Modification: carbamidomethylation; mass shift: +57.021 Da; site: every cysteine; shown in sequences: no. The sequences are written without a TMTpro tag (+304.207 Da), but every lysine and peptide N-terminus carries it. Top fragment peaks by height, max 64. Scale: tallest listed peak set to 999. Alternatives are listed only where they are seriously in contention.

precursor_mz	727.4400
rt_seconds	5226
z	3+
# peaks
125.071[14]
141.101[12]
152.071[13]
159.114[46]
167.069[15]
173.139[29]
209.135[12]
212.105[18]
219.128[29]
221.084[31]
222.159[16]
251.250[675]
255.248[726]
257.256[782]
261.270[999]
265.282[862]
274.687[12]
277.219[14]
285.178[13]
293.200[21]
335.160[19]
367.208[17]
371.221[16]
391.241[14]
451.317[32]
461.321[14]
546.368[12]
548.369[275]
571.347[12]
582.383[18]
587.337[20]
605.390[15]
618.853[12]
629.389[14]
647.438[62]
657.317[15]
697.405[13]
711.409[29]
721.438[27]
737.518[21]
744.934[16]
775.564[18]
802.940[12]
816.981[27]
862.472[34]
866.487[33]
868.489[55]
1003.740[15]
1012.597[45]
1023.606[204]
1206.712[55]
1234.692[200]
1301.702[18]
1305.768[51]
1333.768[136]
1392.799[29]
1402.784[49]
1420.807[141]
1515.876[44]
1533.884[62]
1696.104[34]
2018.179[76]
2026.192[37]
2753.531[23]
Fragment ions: 451.317 is y1 +K, 548.369 is y2 +P, 274.687 is y2^2, 647.438 is y3 +V, 737.518 is b1 +K, 1023.606 is b4 +GND, 1234.692 is b6 +PN, 1333.768 is b7 +V, 1420.807 is b8 +S, 1533.884 is b9 +L, 816.981 is b10^2 +V, 1402.784 is b8-18, 1515.876 is b9-18, 1206.712 is a6, 1305.768 is a7, 1392.799 is a8, 721.438 is p-18^3
Proposed peptide: KGNDPNVSLVPK
P(correct): 99%
Chemical formula: C79[13C]21H169N19[15N]6O27
Monoisotopic mass: 2179.3146 Da
Bonds covered: 8 of 11
Termini: one end was not made by the enzyme

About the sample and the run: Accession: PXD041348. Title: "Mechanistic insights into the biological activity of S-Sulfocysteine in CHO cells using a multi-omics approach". Sampled organism(s): Cricetulus griseus. Experimental condition: run type: fraction series; strain: CHO-K1 GS; material: cells; extract: tryptic peptides, high pH reversed-phase fraction; fraction: fraction 4. Digestion of the proteins employed trypsin. Note that the instrument was timsTOF Pro.